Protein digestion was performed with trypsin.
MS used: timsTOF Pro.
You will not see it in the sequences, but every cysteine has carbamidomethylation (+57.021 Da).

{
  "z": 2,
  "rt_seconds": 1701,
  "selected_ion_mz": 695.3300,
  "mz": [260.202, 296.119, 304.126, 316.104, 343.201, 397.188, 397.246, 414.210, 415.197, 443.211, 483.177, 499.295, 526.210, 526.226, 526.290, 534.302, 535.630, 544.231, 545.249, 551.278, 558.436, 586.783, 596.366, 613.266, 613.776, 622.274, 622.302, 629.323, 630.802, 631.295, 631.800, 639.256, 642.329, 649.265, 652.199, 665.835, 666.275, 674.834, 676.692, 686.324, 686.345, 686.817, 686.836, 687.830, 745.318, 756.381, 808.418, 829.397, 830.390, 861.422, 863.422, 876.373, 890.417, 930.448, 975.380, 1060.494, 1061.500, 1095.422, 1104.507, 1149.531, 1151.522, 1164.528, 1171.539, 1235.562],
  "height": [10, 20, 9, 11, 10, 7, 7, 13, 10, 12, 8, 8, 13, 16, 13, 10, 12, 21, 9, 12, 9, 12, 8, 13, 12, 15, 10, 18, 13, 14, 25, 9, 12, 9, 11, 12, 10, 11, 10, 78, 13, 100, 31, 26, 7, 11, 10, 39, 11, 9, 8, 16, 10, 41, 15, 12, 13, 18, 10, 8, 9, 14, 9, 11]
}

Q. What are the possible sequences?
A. QPSFTSDTEHLK, near certain

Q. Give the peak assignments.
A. 260.20 is y2+, 397.25 is y3+, 526.29 is y4+, 829.40 is y7+, 415.20 is y7++, 930.45 is y8+, 1164.53 is y10+, 631.30 is y11++, 622.27 is b11++, 1060.49 is y9-NH3+, 622.30 is y11-H2O++, 296.12 is b3-NH3+, 544.23 is b5-NH3+, 745.32 is b7-H2O+, 975.38 is b9-H2O+, 613.27 is b11-H2O++, 613.78 is b11-NH3++, 686.32 is precursor-H2O++, 686.82 is precursor-NH3++, 483.18 is internal DTEH, 1061.50 is y9-NH3+ isotope